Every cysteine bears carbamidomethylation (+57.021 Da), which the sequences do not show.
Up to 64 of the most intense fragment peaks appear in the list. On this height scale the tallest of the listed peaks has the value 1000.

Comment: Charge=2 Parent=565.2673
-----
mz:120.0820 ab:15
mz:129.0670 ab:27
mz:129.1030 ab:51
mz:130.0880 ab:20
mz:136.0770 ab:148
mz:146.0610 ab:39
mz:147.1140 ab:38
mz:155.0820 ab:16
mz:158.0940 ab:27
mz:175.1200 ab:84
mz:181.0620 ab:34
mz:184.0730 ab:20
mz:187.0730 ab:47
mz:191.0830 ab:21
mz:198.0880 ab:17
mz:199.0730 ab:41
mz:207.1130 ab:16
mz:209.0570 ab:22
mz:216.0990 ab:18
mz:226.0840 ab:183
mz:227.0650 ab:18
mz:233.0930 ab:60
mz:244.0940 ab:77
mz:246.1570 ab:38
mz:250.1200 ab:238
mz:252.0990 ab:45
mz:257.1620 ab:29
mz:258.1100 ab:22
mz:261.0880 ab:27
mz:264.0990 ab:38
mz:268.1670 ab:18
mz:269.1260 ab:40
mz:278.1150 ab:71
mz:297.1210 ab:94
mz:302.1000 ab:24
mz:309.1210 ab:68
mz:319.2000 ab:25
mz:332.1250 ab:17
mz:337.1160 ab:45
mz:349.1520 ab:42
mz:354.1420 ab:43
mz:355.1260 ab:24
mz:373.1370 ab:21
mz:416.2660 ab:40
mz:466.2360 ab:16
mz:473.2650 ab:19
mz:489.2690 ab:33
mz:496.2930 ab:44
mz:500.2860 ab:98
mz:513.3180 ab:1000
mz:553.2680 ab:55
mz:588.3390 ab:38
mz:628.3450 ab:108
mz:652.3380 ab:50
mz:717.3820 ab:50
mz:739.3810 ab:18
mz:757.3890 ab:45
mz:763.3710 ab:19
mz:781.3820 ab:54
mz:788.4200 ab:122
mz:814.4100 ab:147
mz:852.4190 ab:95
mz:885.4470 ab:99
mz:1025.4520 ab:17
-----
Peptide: NYAEVSM(ox)ATK (0.99)
Chemical formula: C47H76N12O18S | Calculated mass: 1128.5121 Da | Share of listed intensity explained: 29% | Cleavages seen: 7 of 9 | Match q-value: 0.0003 | Neutral mass: 1128.520 Da
Annotated peaks: 129.10 is y1-H2O, 130.09 is y1-NH3, 136.08 is Y immonium, 147.11 is y1, 250.12 is a2, 261.09 is b2-NH3, 278.12 is b2, 319.20 is y3, 332.13 is b3-NH3, 349.15 is b3, 466.24 is y4, 489.27 is y5-CH4SO, 553.27 is y5, 588.34 is y6-CH4SO, 652.34 is y6, 717.38 is y7-CH4SO, 763.37 is y7-H2O, 781.38 is y7, 788.42 is y8-CH4SO, 852.42 is y8

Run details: The sample originates from Arabidopsis thaliana. Sample details: strain: Col-0; genotype: wild type; material: seedlings (cotyledons); treatment: lincomycin; time: 6 days after sowing; extract: soluble protein fraction. Protein cleavage by trypsin. Analysis was carried out on Q Exactive.